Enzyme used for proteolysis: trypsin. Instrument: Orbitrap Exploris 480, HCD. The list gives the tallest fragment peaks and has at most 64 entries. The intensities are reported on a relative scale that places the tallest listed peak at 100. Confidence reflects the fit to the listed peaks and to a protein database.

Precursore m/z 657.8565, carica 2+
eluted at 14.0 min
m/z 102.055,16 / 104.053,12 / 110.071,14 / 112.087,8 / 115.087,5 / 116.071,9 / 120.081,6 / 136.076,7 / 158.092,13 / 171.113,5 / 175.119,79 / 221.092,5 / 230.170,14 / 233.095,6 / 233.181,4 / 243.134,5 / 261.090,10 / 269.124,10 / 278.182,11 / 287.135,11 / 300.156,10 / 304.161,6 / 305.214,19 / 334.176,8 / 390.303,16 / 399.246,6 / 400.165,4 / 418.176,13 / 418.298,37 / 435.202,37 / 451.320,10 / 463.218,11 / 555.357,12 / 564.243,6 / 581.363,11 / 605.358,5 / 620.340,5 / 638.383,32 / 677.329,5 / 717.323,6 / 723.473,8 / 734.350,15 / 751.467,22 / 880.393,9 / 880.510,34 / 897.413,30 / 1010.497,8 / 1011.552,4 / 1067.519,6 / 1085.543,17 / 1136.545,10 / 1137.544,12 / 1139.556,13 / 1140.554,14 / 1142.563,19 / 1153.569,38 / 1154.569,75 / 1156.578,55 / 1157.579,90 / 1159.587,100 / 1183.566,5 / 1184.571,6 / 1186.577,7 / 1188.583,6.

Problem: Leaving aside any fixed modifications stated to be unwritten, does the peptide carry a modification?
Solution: Yes, it bears a TMTpro tag on the N-terminus.

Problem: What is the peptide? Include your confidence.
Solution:
  [TMTpro]-LYGLEMER (confidence 99%)

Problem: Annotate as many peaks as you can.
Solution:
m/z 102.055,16 Imm-E / 104.053,12 Imm-M / 110.071,14 none / 112.087,8 Imm-R-NH3 / 115.087,5 none / 116.071,9 none / 120.081,6 none / 136.076,7 Imm-Y / 158.092,13 y1-NH3+ / 171.113,5 none / 175.119,79 y1+ / 221.092,5 none / 230.170,14 none / 233.095,6 none / 233.181,4 none / 243.134,5 none / 261.090,10 none / 269.124,10 none / 278.182,11 none / 287.135,11 y2-NH3+ / 300.156,10 internal GLE / 304.161,6 y2+ / 305.214,19 intact tag / 334.176,8 internal YGL / 390.303,16 a1+ / 399.246,6 none / 400.165,4 none / 418.176,13 y3-NH3+ / 418.298,37 b1+ / 435.202,37 y3+ / 451.320,10 none / 463.218,11 internal YGLE / 555.357,12 none / 564.243,6 y4+ / 581.363,11 b2+ / 605.358,5 none / 620.340,5 none / 638.383,32 b3+ / 677.329,5 y5+ / 717.323,6 y6-NH3+ / 723.473,8 a4+ / 734.350,15 y6+ / 751.467,22 b4+ / 880.393,9 y7-NH3+ / 880.510,34 b5+ / 897.413,30 y7+ / 1010.497,8 none / 1011.552,4 b6+ / 1067.519,6 none / 1085.543,17 none / 1136.545,10 none / 1137.544,12 none / 1139.556,13 none / 1140.554,14 none / 1142.563,19 none / 1153.569,38 none / 1154.569,75 none / 1156.578,55 none / 1157.579,90 none / 1159.587,100 none / 1183.566,5 none / 1184.571,6 none / 1186.577,7 none / 1188.583,6 none.